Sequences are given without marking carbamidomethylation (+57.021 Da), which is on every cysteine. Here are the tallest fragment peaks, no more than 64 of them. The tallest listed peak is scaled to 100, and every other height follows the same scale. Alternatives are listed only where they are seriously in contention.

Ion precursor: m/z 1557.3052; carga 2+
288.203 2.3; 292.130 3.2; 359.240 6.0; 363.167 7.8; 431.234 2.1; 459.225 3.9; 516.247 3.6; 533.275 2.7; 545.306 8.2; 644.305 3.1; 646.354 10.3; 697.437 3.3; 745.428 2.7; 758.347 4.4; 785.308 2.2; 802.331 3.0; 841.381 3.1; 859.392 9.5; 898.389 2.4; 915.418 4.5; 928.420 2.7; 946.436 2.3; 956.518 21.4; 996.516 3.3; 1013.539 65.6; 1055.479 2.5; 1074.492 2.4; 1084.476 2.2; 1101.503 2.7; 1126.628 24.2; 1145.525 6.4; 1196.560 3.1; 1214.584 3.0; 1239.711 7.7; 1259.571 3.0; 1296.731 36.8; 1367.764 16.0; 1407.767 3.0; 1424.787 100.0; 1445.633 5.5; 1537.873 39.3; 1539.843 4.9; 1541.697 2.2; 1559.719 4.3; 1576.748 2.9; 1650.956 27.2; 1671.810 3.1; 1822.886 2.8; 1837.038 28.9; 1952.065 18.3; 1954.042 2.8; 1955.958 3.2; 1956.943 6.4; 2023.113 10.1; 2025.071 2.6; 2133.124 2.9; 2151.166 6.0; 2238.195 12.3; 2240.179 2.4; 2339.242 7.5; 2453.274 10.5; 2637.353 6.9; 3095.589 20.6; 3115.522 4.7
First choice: QYALGQNTSQADWLIGAGLLGPNVTGEALR [0.99]
Molecular formula: C137H217N39O44 | Theoretical neutral mass: 3112.5942 Da | Intensity explained: 84% | Cleavages seen: 24 of 29 | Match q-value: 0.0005 | Species: Streptomyces rimosus | Observed mass: 3112.596 Da
Ion assignments:
288.203	y2
292.130	b2
359.240	y3
363.167	b3
459.225	b4-NH3
516.247	b5-NH3
533.275	b5
545.306	y5
644.305	b6-NH3
646.354	y6
745.428	y7
758.347	b7-NH3
859.392	b8-NH3
946.436	b9-NH3
956.518	y9
996.516	y10-NH3
1013.539	y10
1074.492	b10-NH3
1126.628	y11
1145.525	b11-NH3
1239.711	y12
1259.571	b12-H2O
1296.731	y13
1367.764	y14
1407.767	y15-NH3
1424.787	y15
1537.873	y16
1559.719	b14-NH3
1576.748	b14
1650.956	y17
1671.810	b15-H2O
1837.038	y18
1952.065	y19
2023.113	y20
2151.166	y21
2238.195	y22
2339.242	y23
2453.274	y24

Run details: The origin of the sample is Streptomyces rimosus subsp. rimosus. Recorded for this sample: material: cells. The digesting enzyme was trypsin. Tandem mass spectra were obtained on Q Exactive HF. The software merged each recognised isotope cluster into one peak at charge 1.